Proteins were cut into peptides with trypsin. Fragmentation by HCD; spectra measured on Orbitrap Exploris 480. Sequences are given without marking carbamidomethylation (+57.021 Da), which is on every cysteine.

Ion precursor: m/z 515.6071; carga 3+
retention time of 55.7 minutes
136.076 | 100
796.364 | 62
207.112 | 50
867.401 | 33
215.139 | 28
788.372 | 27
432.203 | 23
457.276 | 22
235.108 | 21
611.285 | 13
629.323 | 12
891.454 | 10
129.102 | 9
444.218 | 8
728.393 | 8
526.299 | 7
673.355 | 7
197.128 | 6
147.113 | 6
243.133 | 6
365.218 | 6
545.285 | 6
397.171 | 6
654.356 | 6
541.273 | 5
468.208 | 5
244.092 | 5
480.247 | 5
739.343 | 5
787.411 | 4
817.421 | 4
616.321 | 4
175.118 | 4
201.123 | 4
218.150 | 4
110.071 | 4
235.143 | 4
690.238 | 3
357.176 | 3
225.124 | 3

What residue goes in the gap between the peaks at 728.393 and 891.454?
The gap is 163.061, which matches tyrosine (Y), residue mass 163.063.

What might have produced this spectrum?
SKNNPLYVGDPGVGK [0.99]

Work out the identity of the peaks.
* 136.08 = immonium Y
* 457.28 = y5
* 629.32 = y7
* 891.45 = y9
* 129.10 = y1-H2O
* 444.22 = b4
* 728.39 = y8
* 147.11 = y1
* 654.36 = b6
* 541.27 = b5
* 817.42 = b7
Another precursor seems to contribute: YAGQMDFAK (2+), giving y2 218.15, b2 235.11, y3 365.22, y4 480.25, y5 611.29, y6 739.34, y7 796.36, y8 867.40